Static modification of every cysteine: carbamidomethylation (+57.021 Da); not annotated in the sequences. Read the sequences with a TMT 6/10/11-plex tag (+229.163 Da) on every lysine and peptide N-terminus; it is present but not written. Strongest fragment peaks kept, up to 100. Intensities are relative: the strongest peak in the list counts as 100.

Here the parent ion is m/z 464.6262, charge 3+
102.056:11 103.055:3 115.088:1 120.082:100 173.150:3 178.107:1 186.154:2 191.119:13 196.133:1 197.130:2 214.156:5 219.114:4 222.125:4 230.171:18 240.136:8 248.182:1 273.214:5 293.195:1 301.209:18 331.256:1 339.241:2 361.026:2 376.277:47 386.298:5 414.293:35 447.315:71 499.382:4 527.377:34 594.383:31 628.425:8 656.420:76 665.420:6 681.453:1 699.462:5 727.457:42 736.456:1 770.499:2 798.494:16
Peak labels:
immonium E	102.056
immonium F	120.082
internal AF-CO	191.119
internal AF	219.114
tag ion	230.171
a1	273.214
b1	301.209
y1	376.277
a2	386.298
b2	414.293
y2	447.315
a3	499.382
b3	527.377
y3	594.383
a4	628.425
b4	656.420
y4	665.420
a5	699.462
b5	727.457
y5	736.456
a6	770.499
b6	798.494
Interpretation: ALLEAAFAK (prob. 99%)
Modified residues: only the fixed ones
Formula: C60[13C]8H112N12[15N]2O16
Calculated mass: 1390.8590 Da
Precursor mass error: -1.6 ppm
Intensity explained: 93%
Bond coverage: 8 of 8
Source protein: 2-oxoglutarate dehydrogenase E1 component (odhA, Q59106)
Position in protein: 934-942
Species: Cupriavidus necator
Residues the ladder does not order: none

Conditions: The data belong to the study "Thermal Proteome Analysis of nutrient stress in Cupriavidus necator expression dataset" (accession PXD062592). The origin of the sample is Cupriavidus necator H16. Digestion of the proteins employed trypsin. Which instrument? Q Exactive. The peak lists were processed by MaxQuant, which moves fragments of known charge to their 1+ m/z.